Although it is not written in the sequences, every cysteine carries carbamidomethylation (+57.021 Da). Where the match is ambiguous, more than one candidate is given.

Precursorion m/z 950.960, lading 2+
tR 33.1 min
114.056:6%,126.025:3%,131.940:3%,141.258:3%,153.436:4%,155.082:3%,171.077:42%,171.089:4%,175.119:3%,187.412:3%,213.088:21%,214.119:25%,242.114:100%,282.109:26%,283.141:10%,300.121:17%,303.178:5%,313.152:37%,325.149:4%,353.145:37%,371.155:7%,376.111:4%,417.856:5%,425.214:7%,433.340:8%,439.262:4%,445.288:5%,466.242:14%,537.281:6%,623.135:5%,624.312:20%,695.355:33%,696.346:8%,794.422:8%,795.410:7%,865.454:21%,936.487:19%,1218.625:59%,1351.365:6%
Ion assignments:
175.119: y1+ +R
303.178: y2+ +Q
466.242: y3+ +Y
537.281: y4+ +A
624.312: y5+ +S
695.355: y6+ +A
794.422: y7+ +V
865.454: y8+ +A
936.487: y9+ +A
1218.625: y12+ +PGQ
114.056: b1+ +(ac)-A
171.077: b2+ +G
242.114: b3+ +A
313.152: b4+ +A
214.119: a3+
155.082: internal-PG
213.088: internal-PD
282.109: internal-PDS-H2O
283.141: internal-PGQ
300.121: internal-PDS
371.155: internal-APDS
425.214: internal-PGQAA
Rank 1: (ac)-AGAAPDSAPGQAAVASAYQR
Estimated probability: 0.99
Lower-ranked matches: none
Formula: C80H125N25O29
Calculated mass: 1899.9075 Da
Backbone bonds with an ion: 14 of 19

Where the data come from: Sample organism: Homo sapiens. Note that fragmentation was by HCD.